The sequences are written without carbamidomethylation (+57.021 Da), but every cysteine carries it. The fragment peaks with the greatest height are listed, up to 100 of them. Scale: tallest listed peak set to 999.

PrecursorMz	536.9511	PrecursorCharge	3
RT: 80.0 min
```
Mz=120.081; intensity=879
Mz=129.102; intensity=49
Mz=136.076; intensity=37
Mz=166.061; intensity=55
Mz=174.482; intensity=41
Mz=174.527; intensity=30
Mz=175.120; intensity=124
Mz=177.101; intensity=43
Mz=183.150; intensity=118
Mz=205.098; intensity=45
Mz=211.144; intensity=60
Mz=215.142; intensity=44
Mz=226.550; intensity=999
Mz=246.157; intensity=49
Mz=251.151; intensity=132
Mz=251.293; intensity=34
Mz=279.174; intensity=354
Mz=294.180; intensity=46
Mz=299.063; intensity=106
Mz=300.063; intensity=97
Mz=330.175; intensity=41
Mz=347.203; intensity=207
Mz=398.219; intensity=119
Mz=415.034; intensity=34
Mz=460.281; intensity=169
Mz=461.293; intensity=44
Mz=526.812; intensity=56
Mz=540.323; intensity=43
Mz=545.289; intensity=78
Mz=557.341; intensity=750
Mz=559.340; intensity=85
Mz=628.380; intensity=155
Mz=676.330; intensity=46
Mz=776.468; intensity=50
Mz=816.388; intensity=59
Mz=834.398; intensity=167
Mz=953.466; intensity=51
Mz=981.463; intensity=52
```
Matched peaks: y(1) +R at 175.120 | y(2) +A at 246.157 | y(3) +T at 347.203 | y(5) +PL at 557.341 | y(5)²⁺ at 279.174 | y(6) +A at 628.380 | b(2) +LH at 251.151 | b(3) +F at 398.219 | b(4) +F at 545.289 | b(5) +M at 676.330 | b(7) +TG at 834.398 | b(8) +F at 981.463 | y(3)-NH3 at 330.175 | b(7)-H2O at 816.388 | a(8) at 953.466 | GF-CO internal at 177.101 | PL-CO internal at 183.150 | GF internal at 205.098 | PL internal at 211.144 | imm F at 120.081
Proposed sequence: LHFFMTGFAPLTAR
How sure: very strong, 99%
Molecular formula: C77H113N19O17S
Calculated monoisotopic mass: 1607.8283 Da
Precursor error: +2.0 ppm
Explained intensity: 64%

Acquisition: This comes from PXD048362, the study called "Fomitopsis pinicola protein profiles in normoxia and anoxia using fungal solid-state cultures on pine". Sample origin: Fomitopsis pinicola. The protease here was trypsin. The measurements were made on Orbitrap Exploris 480.